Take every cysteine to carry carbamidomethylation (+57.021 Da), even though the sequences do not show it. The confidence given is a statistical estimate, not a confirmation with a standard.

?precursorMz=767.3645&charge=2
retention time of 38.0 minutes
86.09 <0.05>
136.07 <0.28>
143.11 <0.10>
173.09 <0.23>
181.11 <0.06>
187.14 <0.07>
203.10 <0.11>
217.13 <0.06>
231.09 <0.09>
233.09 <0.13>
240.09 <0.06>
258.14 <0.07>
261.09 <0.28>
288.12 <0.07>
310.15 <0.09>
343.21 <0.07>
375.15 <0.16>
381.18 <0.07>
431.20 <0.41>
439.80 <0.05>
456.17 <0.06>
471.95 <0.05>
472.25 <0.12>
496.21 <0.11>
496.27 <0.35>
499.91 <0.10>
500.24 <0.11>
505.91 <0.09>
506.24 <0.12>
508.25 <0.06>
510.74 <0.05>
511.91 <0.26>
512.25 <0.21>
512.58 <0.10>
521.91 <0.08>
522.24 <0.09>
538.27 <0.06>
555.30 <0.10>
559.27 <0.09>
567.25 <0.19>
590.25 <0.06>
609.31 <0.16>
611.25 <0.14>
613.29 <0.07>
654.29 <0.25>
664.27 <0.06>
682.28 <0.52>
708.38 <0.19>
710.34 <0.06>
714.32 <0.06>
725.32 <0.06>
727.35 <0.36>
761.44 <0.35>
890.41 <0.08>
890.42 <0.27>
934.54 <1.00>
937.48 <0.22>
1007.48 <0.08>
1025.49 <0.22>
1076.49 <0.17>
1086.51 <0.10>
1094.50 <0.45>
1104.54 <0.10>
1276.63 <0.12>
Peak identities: 555.30: y5; 727.35: y7; 890.41: y8; 1104.54: y10; 1276.63: y12; 538.27: y5-NH3; 240.09: b2-H2O
Interpretation: EQTATIYGDGSHVR (confidence 0.90)
Modifications: none
Error: -4.9 ppm
Explained intensity: 9%
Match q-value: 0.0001

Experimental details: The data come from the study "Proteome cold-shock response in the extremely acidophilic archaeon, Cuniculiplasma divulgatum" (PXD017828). Species sampled: Cuniculiplasma divulgatum. Digestion was done with trypsin.